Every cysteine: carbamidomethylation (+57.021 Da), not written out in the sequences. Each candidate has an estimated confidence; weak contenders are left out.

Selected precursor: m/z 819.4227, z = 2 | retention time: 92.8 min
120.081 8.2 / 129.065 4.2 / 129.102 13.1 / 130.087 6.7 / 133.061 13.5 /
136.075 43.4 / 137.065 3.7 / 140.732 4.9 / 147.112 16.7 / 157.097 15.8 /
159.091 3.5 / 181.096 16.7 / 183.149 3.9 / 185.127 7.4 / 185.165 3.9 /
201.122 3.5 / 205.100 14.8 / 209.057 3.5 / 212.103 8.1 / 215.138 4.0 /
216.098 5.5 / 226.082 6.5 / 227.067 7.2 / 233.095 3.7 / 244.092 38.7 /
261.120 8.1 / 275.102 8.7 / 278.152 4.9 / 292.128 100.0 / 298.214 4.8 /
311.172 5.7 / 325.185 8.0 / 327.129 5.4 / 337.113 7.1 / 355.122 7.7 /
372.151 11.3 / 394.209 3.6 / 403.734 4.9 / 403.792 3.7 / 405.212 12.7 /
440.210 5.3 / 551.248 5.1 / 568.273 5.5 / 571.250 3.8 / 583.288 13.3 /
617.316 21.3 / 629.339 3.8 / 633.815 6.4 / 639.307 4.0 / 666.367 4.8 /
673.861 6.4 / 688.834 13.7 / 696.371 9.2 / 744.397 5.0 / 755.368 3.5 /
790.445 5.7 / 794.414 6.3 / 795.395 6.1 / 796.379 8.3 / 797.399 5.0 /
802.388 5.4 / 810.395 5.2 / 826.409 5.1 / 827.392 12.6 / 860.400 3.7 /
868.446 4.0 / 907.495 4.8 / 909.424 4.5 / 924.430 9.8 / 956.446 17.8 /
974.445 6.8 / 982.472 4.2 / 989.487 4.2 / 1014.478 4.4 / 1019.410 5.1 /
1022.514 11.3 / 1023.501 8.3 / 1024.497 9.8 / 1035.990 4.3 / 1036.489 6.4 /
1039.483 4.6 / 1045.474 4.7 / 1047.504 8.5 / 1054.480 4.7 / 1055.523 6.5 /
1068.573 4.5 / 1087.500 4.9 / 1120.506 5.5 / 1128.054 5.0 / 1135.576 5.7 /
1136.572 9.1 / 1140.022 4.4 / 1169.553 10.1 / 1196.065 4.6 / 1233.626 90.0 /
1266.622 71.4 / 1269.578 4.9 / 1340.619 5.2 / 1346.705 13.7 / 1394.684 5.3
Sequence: YQIPNDLQCVFIK
Probability correct: 0.99
Mods: only the fixed ones
Elemental formula: C75H116N18O21S
Precursor error: +1.5 ppm
Cleavages seen: 7 of 12
Peak annotations: {"F immonium": 120.081, "y1-H2O": 129.102, "y1-NH3": 130.087, "Y immonium": 136.075, "y1": 147.112, "b2-NH3": 275.102, "b2": 292.128, "internal-IPN": 325.185, "internal-PND": 327.129, "b3": 405.212, "internal-IPND": 440.210, "internal-PNDLQ": 568.273, "y10++": 617.316, "y5": 666.367, "y11++": 673.861, "y6": 794.414, "b7-H2O": 826.409, "b7-NH3": 827.392, "y7": 907.495, "y9": 1136.572, "y10": 1233.626, "y11": 1346.705}

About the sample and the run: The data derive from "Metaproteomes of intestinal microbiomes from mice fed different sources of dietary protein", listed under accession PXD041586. Recorded for this sample: strain: C57BL/6J; material: feces; treatment: 20% casein protein diet. The digest was prepared with trypsin. Mass spectrometer Q Exactive HF, fragmentation HCD.